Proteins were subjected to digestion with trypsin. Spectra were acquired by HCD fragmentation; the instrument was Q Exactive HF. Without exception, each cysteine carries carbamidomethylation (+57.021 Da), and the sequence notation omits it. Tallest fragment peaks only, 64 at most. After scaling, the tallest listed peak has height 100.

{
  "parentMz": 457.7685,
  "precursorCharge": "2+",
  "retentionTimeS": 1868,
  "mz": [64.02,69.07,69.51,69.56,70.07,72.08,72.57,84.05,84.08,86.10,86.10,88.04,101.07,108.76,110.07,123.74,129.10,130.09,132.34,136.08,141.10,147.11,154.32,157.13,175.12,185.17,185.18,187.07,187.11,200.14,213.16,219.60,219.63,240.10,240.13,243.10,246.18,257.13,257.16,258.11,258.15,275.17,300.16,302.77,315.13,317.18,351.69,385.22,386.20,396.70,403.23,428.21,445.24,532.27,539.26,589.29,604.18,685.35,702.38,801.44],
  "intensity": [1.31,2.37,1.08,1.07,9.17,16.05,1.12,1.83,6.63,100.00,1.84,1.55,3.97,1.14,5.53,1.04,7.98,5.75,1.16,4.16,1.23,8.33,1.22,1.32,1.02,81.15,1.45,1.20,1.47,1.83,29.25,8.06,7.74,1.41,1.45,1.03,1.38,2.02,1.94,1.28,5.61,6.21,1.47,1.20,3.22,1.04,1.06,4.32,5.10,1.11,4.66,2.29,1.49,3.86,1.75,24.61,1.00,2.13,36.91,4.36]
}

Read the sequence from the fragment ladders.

The precursor at m/z 457.7685 with charge 2+ has a neutral mass of 913.522 Da.

y series, reading in from the C-terminus, initial value water plus a proton (19.018):
y1 147.11: +128.09 = K
y2 275.17: +128.06 = Q
y3 403.23: +128.06 = Q
y4 532.27: +129.04 = E
y5 589.29: +57.02 = G
y6 702.38: +113.09 = L/I
y7 801.44: +99.06 = V
Last y -> MH+ (whole peptide): 113.09 = L/I

The peptide in the match is IVLGEQQK, at 913.523 Da by calculation. The mass differences alone cannot distinguish L from I.

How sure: very strong, 99%
Fragment assignments:
mz,ion
72.08,imm V
84.05,imm E-18
84.08,imm K-17
86.10,imm L/I
101.07,imm Q
129.10,y1-18
130.09,y1-17
147.11,y1
185.17,a2
187.07,internal GE
213.16,b2
240.10,internal EQ-18
257.13,internal QQ
257.16,y2-18
258.11,internal EQ
258.15,y2-17
275.17,y2
300.16,internal LGE
315.13,internal GEQ
351.69,y6^2
385.22,y3-18
386.20,y3-17
403.23,y3
428.21,internal LGEQ
532.27,y4
589.29,y5
685.35,y6-17
702.38,y6
801.44,y7